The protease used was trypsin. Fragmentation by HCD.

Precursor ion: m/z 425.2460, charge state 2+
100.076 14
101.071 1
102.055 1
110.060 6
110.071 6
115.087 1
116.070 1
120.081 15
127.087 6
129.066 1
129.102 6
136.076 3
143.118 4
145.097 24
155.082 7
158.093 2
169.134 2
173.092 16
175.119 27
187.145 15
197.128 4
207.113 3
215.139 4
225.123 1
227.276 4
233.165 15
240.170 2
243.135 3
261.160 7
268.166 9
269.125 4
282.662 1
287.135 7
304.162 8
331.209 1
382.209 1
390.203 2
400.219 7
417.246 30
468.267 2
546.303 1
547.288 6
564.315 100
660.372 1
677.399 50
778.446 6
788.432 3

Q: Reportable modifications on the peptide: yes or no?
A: No modifications to list.

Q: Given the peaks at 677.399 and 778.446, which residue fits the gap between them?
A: Observed difference: 101.047. Matching residue: threonine (T). Residue mass: 101.048.

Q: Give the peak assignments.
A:
102.055: imm(E)
120.081: imm(F)
145.097: a2
155.082: b2-H2O
158.093: y1-NH3
173.092: b2
175.119: y1
187.145: internal TI-CO
197.128: internal TI-H2O
215.139: internal TI
225.123: internal LE-H2O
233.165: internal IF-CO
243.135: internal LE
261.160: internal IF
268.166: b3-H2O
282.662: y4(2+)
287.135: y2-NH3
304.162: y2
390.203: internal FLE
400.219: y3-NH3
417.246: y3
546.303: y4-H2O
547.288: y4-NH3
564.315: y4
660.372: y5-NH3
677.399: y5
778.446: y6

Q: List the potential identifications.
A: ATIFLER
Assignment confidence: high, 99%

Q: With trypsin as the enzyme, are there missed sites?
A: None were missed.

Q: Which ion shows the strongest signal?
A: That's y4 at m/z 564.315, in other words the last 4 residues (FLER), charge 1+.